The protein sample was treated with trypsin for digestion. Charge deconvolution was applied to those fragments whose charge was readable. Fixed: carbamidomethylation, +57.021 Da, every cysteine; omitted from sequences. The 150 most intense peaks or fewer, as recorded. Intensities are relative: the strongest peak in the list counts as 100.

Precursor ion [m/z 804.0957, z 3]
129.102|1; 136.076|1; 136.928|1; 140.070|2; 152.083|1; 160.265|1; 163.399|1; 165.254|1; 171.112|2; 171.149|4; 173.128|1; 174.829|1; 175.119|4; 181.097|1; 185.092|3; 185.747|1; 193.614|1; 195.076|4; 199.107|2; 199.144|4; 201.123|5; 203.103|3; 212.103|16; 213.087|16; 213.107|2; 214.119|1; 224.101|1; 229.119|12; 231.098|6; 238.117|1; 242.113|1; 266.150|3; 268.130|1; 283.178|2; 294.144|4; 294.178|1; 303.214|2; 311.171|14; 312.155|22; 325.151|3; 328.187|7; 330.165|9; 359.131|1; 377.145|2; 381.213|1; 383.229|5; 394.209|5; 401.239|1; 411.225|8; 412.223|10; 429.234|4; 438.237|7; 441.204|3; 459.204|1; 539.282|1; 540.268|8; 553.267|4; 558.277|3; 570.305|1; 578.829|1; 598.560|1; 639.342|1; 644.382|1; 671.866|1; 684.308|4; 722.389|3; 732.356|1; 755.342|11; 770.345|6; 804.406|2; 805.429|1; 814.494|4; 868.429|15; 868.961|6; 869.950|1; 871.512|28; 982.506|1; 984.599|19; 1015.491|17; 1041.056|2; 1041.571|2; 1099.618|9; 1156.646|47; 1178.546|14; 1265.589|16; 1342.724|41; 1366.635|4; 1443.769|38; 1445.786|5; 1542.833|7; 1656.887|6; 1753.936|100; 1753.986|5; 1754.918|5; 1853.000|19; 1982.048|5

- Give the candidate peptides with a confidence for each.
  ETVVEVPNVTWGDIGGLQNVKR
Chance of being right: 0.99
Could also be: none close

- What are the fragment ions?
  {"171.112": "int. IG", "171.149": "int. VV-CO", "173.128": "int. TV-CO", "175.119": "y1", "199.144": "int. VV", "201.123": "int. TV", "203.103": "a2", "212.103": "int. PN", "213.087": "b2-H2O", "213.107": "int. PN isotope", "214.119": "int. NV", "229.119": "int. VE", "231.098": "b2", "303.214": "y2", "311.171": "int. VPN", "312.155": "b3-H2O", "328.187": "int. VVE", "330.165": "b3", "401.239": "a4", "411.225": "b4-H2O", "412.223": "int. PNVT", "429.234": "b4", "540.268": "b5-H2O", "558.277": "b5", "570.305": "y11-NH3++", "578.829": "y11++", "639.342": "b6-H2O", "644.382": "y5", "671.866": "y12++", "722.389": "y13++", "814.494": "y7", "868.961": "y16-NH3++", "871.512": "y8", "984.599": "y9", "1041.056": "y19++", "1099.618": "y10", "1156.646": "y11", "1342.724": "y12", "1443.769": "y13", "1542.833": "y14", "1656.887": "y15", "1753.936": "y16", "1853.000": "y17", "1982.048": "y18"}

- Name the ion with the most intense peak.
  Peak m/z 1753.936 -> y16: the last 16 residues (PNVTWGDIGGLQNVKR), charge 1+.

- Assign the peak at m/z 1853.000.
  mz=1853.000; ion=y17; description=the last 17 residues (VPNVTWGDIGGLQNVKR), charge 1+

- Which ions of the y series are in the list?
  y1, y2, y5, y7, y8, y9, y10, y11, y12, y13, y14, y15, y16, y17, y18 and y19.

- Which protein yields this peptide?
  vesicle-fusing ATPase (LOC118265900, A0A2H1V392, Spodoptera frugiperda), residues 465 to 486 (shared; other genes: 1).